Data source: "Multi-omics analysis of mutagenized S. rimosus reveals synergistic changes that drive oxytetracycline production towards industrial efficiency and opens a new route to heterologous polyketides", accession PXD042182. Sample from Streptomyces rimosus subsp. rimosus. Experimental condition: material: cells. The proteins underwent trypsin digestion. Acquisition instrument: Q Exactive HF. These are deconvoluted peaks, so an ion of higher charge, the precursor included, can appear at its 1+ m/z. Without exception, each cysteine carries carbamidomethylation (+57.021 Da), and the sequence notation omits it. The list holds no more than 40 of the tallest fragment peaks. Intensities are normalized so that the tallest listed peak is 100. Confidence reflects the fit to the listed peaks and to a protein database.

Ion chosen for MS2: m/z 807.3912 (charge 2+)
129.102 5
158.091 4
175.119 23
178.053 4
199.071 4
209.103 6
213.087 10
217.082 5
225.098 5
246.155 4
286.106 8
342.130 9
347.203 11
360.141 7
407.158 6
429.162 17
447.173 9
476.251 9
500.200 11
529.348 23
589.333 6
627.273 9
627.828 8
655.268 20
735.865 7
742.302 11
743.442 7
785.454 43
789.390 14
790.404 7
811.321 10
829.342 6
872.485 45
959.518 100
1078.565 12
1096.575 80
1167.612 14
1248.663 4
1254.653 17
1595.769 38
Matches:
1. [+42.0106]-TSESAHSSPVIETAR - 99%
Modified residues: acetylation on the N-terminus
Formula: C66H108N20O27
Mass error: -0.9 ppm
Intensity explained: 82%
Bond coverage: 12 of 14
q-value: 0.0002
Protein match: Gamma-glutamyl phosphate reductase (proA3, A0ABY3ZBM5)
Position in protein: 2-16
Organism: Streptomyces rimosus
Observed mass: 1612.768 Da
Identified fragments:
ion	m/z
y1-NH3	158.091
y1	175.119
int. SE-H2O	199.071
int. AH	209.103
b2-H2O	213.087
int. SE	217.082
int. HS	225.098
y2	246.155
b3-H2O	342.130
y3	347.203
b3	360.141
b4-H2O	429.162
b4	447.173
y4	476.251
b5-H2O	500.200
y5	589.333
a6	627.273
y12(2+)	627.828
b6	655.268
y14(2+)	735.865
b7	742.302
y7	785.454
b8-H2O	811.321
b8	829.342
y8	872.485
y9	959.518
y10-H2O	1078.565
y10	1096.575
y11	1167.612
y12	1254.653